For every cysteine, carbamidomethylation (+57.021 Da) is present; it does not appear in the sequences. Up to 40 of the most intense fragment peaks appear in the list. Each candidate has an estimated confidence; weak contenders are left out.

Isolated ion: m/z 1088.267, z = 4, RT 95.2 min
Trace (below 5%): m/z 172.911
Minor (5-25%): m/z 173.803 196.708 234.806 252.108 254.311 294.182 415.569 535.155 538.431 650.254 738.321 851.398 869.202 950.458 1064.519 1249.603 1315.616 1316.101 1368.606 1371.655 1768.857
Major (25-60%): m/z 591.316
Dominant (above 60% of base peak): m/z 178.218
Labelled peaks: {"294.18": "y2", "591.32": "y5", "1249.60": "y20++", "1371.66": "y22++", "252.11": "b2", "738.32": "b8", "851.40": "b9", "950.46": "b10", "1064.52": "b11"}
Candidate: NHSEGGGVIVNNTESILMSYDHVELTFNDMK(gg)NVPEAFK
Conf.: 0.60
Not ruled out: other (confidence 0.40)

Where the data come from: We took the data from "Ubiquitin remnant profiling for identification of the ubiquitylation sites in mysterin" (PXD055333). The analysed material came from Homo sapiens. Sample conditions: strain: HEK293T; material: cells; genotype: mysterin RING finger and RZ finger mutant (H4014N/H4509A) overexpression; extract: K-ε-GG ubiquitin remnant peptide enrichment. The digestion used trypsin. The measurements used Orbitrap Fusion Lumos as the mass spectrometer and HCD for fragmentation.